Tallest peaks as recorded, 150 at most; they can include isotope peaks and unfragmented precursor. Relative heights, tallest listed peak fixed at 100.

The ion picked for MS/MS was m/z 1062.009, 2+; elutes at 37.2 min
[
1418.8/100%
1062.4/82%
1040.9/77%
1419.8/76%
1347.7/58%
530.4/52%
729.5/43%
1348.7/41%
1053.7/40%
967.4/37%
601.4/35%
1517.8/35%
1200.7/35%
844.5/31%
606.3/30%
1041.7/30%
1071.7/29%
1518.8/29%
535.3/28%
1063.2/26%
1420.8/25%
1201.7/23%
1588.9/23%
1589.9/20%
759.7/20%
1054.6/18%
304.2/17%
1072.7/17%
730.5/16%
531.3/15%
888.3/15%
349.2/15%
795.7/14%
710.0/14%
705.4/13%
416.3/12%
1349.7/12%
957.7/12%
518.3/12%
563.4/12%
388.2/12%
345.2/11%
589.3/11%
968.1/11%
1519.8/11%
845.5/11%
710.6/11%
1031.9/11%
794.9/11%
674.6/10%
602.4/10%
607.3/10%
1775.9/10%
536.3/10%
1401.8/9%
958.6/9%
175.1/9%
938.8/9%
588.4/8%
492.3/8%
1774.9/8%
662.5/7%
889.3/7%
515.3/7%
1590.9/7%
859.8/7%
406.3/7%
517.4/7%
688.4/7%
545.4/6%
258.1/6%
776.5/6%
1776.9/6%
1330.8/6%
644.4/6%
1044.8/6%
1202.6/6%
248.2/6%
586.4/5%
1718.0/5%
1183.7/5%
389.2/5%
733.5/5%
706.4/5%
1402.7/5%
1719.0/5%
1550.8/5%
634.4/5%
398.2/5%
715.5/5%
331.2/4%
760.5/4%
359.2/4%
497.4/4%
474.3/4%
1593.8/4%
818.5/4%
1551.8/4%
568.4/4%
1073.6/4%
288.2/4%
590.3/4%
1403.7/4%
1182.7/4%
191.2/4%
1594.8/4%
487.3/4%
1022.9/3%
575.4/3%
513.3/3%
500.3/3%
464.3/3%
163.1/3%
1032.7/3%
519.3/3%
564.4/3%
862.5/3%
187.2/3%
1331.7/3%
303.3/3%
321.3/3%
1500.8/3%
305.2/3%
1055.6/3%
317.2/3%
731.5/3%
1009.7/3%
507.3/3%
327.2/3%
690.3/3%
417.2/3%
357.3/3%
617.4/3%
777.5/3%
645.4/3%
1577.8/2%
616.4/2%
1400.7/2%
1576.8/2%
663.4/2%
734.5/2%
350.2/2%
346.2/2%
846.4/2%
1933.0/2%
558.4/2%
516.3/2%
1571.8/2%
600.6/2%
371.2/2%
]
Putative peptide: [+43.0058]-FGTGEAVAFENIDKAPEER - 0.55
Annotated peaks:
175.1  y1
304.2  y2
530.4  y4
601.4  y5
729.5  y6
844.5  y7
957.7  y8
1071.7  y9
1200.7  y10
1347.7  y11
674.6  y11++
1418.8  y12
710.0  y12++
1517.8  y13
759.7  y13++
1588.9  y14
794.9  y14++
1718.0  y15
1774.9  y16
888.3  y16++
938.8  y17++
1933.0  y18
967.4  y18++
191.2  b1
248.2  b2
349.2  b3
406.3  b4
535.3  b5
606.3  b6
705.4  b7
776.5  b8
1593.8  b15
416.3  y3-NH3
513.3  y4-NH3
1182.7  y10-H2O
1183.7  y10-NH3
1330.8  y11-NH3
1400.7  y12-H2O
1401.8  y12-NH3
1500.8  y13-NH3
1571.8  y14-NH3
331.2  b3-H2O
388.2  b4-H2O
517.4  b5-H2O
518.3  b5-NH3
588.4  b6-H2O
589.3  b6-NH3
1576.8  b15-NH3
163.1  a1
321.3  a3
507.3  a5
350.2  b3 isotope
417.2  y3-NH3 isotope
519.3  b5-NH3 isotope
531.3  y4 isotope
536.3  b5 isotope
590.3  b6-NH3 isotope
602.4  y5 isotope
607.3  b6 isotope
706.4  b7 isotope
730.5  y6 isotope
777.5  b8 isotope
845.5  y7 isotope
958.6  y8 isotope
1072.7  y9 isotope
1201.7  y10 isotope
1331.7  y11-NH3 isotope
1348.7  y11 isotope
1402.7  y12-NH3 isotope
1419.8  y12 isotope
1518.8  y13 isotope
1577.8  b15-NH3 isotope
1589.9  y14 isotope
1594.8  b15 isotope
1719.0  y15 isotope
1775.9  y16 isotope

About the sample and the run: Sample details: organism: enrichment culture (Acetobacterium wieringae and Comamonas sp.); material: cells; medium: H2/bicarbonate minimal medium; treatment: no isoprene; time: 10 days. The peptides come from proteins digested with trypsin. The measurements used Orbitrap Fusion Lumos as the mass spectrometer and HCD for fragmentation. The fragment scans are low resolution (about ±0.5 m/z).